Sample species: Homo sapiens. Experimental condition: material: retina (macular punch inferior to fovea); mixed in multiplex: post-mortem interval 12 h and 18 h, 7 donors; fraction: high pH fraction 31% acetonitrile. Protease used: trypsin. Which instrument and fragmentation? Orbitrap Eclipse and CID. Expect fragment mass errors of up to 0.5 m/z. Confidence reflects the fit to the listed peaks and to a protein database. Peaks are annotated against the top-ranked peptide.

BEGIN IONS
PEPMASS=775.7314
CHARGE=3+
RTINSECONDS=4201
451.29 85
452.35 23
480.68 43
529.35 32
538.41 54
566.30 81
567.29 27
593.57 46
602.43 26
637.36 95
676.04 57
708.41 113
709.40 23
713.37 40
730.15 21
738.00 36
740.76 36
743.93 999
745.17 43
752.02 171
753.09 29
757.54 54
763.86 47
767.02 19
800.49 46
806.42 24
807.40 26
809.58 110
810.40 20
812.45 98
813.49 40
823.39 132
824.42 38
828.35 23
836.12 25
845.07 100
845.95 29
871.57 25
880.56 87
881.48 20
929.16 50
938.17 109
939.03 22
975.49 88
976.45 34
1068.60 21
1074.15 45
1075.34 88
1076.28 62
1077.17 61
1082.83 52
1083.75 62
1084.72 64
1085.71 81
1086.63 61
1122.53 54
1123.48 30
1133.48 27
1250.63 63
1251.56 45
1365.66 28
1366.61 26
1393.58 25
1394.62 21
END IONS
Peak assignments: y1 = 451.29, y3 = 637.36, y4 = 708.41, y5 = 823.39, y6²⁺ = 480.68, y8²⁺ = 602.43, y9²⁺ = 676.04, y10²⁺ = 757.54, b4 = 713.37, b5 = 812.45, b6 = 975.49, b7 = 1122.53, b8 = 1250.63, b9 = 1365.66, b10²⁺ = 752.02, b11²⁺ = 809.58, b12²⁺ = 845.07, b14²⁺ = 938.17, y5-NH3 = 806.42, y2 or b3 = 566.30, y12²⁺ or b13²⁺ = 880.56, y1 isotope = 452.35, y4 isotope = 709.40, b5 isotope = 813.49, y5 isotope = 824.42, b6 isotope = 976.45, b7 isotope = 1123.48, b8 isotope = 1251.56, b9 isotope = 1366.61
Candidates:
* [TMTpro]-GFGFVYFQN[Deamidated]HDAADK[TMTpro] (90%)
* [TMTpro]-GFGFVYFQ[Deamidated]NHDAADK[TMTpro] (5%)
Mods: a TMTpro tag on the N-terminus, deamidation on N9 and a TMTpro tag on K15; Molecular formula: C96[13C]14H155N21[15N]4O30; Mass error: +0.0 ppm; Explained intensity: 45%; Backbone bonds with an ion: 10 of 14; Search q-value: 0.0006; Protein match: Heterogeneous nuclear ribonucleoprotein A0 (HNRNPA0, Q13151); Measured neutral mass: 2324.172 Da; Order not fixed by the main ion series: G1-F4, A13-D14